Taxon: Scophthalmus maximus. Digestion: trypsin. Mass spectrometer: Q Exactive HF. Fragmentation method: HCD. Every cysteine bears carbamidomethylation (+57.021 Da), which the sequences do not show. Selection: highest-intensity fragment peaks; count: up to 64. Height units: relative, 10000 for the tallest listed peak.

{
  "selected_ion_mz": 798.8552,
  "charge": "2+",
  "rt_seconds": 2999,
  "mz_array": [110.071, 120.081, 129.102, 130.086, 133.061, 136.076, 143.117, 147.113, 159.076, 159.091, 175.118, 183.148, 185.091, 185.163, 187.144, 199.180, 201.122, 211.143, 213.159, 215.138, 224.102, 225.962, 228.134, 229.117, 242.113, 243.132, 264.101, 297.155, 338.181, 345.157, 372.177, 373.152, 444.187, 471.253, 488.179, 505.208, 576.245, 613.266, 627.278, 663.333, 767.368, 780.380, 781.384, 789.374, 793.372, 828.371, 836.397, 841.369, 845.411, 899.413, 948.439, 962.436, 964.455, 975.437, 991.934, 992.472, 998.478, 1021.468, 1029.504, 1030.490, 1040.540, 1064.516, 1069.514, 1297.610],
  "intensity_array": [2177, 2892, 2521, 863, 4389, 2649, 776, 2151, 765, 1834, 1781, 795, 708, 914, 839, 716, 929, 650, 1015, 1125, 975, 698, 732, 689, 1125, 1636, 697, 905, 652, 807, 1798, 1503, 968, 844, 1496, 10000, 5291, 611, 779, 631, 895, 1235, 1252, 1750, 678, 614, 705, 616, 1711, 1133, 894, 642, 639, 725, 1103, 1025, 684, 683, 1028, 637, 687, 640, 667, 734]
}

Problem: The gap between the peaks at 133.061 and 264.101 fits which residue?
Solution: The gap is 131.040, which matches methionine (M), residue mass 131.040.

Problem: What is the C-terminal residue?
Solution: The residue is asparagine (N).

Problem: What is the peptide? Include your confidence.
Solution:
  IEEVSWNYAPSGMN (99%)

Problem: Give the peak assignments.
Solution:
| m/z | ion |
|---|---|
| 133.061 | y1 |
| 136.076 | imm(Y) |
| 159.091 | imm(W) |
| 215.138 | a2 |
| 224.102 | int(PSG-H2O) |
| 242.113 | int(PSG) |
| 243.132 | b2 |
| 264.101 | y2 |
| 372.177 | b3 |
| 373.152 | int(PSGM) |
| 471.253 | b4 |
| 488.179 | y5-NH3 |
| 505.208 | y5 |
| 576.245 | y6 |
| 841.369 | b7-NH3 |
| 1021.468 | b8 |